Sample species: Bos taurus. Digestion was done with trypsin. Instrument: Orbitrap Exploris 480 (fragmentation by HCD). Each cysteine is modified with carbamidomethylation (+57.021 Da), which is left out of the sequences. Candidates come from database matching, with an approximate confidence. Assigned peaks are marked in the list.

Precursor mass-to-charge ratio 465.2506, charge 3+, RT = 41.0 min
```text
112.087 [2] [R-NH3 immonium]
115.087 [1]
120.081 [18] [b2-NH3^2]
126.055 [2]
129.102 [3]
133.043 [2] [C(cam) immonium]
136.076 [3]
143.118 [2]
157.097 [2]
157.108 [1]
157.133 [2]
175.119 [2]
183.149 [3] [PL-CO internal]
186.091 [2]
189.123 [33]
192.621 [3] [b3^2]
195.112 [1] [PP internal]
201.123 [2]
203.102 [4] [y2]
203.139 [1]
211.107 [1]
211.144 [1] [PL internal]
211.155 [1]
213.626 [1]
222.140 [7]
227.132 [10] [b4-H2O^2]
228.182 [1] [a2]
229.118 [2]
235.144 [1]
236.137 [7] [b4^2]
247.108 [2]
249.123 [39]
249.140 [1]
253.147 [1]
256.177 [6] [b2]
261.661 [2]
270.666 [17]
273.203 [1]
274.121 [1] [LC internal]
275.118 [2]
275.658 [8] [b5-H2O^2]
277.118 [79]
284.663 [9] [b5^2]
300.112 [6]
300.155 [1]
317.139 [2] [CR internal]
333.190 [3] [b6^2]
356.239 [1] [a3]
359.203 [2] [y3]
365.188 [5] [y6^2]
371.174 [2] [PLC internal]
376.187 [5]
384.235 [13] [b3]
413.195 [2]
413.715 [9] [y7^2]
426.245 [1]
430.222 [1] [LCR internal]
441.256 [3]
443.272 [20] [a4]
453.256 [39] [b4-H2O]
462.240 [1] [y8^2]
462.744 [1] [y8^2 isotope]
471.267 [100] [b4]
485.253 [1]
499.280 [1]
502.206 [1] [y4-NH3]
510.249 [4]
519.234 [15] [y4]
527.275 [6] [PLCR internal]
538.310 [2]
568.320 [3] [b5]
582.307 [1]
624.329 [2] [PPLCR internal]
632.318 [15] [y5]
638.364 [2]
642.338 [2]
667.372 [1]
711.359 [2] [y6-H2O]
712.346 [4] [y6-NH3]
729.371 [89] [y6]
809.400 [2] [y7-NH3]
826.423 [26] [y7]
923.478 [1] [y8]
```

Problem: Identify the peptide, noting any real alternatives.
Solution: RVQSPPPLCRPS (prob. 99%)

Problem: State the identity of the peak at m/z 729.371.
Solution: The peak at m/z 729.371 comes from y6, that is, the last 6 residues (PLCRPS), charge 1+.

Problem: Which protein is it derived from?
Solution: Retinal guanylyl cyclase 1 (GUCY2D, P55203), residues 764 to 775.

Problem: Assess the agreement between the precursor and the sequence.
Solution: Calculated m/z: 465.2505; error: +0.3 ppm.

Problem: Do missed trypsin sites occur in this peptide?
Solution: Cleavage did not occur after R1; the total is 1.